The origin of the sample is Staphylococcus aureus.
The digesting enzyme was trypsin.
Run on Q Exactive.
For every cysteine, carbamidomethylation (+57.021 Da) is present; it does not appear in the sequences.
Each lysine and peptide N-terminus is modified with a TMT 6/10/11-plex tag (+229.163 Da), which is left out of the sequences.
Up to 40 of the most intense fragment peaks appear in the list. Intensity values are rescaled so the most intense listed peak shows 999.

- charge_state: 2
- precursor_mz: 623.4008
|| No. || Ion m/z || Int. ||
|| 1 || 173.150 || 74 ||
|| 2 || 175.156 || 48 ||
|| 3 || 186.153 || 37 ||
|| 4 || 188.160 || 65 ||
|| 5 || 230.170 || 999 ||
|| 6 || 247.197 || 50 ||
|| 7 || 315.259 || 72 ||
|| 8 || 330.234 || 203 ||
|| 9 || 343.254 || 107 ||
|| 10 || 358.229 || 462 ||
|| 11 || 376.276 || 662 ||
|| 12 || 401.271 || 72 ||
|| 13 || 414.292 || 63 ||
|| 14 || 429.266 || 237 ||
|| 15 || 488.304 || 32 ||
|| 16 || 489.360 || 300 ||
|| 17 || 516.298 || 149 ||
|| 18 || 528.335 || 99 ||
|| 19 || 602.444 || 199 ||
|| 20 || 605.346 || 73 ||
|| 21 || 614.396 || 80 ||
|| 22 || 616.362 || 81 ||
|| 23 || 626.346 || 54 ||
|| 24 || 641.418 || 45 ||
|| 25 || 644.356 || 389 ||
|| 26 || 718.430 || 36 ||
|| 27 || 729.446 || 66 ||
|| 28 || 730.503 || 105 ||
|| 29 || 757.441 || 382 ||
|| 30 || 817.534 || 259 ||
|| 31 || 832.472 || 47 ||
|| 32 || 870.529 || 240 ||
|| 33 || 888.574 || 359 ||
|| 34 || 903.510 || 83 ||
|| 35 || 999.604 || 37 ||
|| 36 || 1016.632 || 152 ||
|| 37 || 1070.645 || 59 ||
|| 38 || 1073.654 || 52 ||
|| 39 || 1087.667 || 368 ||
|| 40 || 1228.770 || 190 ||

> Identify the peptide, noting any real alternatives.
QASQLLK
Posterior probability: 99%
Alternatives: nothing close

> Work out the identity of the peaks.
y1 = 376.28 | y2 = 489.36 | y3 = 602.44 | y4 = 730.50 | y5 = 817.53 | y6 = 888.57 | b1 = 358.23 | b2 = 429.27 | b3 = 516.30 | b4 = 644.36 | b5 = 757.44 | b6 = 870.53 | b4-H2O = 626.35 | a1 = 330.23 | a2 = 401.27 | a3 = 488.30 | a4 = 616.36 | a5 = 729.45 | prec-H2O(2+) = 614.40 | whole tag = 230.17

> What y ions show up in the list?
y1, y2, y3, y4, y5 and y6.